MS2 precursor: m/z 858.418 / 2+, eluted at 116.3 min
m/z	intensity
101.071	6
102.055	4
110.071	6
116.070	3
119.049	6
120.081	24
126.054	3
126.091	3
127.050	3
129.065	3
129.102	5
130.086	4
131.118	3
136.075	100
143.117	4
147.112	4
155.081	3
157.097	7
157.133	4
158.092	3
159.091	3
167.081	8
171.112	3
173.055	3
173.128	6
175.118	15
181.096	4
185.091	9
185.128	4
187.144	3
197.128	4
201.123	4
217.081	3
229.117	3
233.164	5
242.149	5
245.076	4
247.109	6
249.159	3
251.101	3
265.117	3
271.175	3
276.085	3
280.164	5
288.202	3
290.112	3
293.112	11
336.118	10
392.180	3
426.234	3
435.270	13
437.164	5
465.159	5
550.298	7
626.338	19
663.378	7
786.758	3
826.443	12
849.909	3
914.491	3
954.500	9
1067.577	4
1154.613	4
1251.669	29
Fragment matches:
- 175.118: y1
- 288.202: y2
- 435.270: y3
- 550.298: y4
- 663.378: y5
- 826.443: y6
- 954.500: y7
- 1067.577: y8
- 1154.613: y9
- 1251.669: y10
- 626.338: y10++
- 173.055: b2
- 336.118: b3
- 465.159: b4
- 158.092: y1-NH3
- 271.175: y2-NH3
- 437.164: a4
- 157.097: internal PS-CO
- 167.081: internal PS-H2O
- 173.128: internal SL-CO
- 185.091: internal PS
- 201.123: internal SL
- 229.117: internal ID
- 242.149: internal LQ
- 265.117: internal YE-CO
- 293.112: internal YE
- 392.180: internal YID
- 426.234: internal PSLQ
- 101.071: immonium Q
- 102.055: immonium E
- 120.081: immonium F
- 136.075: immonium Y
Peptide: GDYEPSLQYIDFLR
Confidence: near certain
PTMs: none
Chemical formula: C79H114N18O25
Intensity explained: 75%
Residues the ladder does not order: G1-D2

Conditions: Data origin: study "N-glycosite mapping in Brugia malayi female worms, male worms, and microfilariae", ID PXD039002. The specimen is from Brugia malayi. Sample conditions: material: microfilariae; time: microfilariae; treatment: PNGase F deglycosylation in 18O water; extract: total tryptic peptides (no enrichment). The enzyme used for digestion was trypsin. Fragmentation: HCD; instrument: Q Exactive.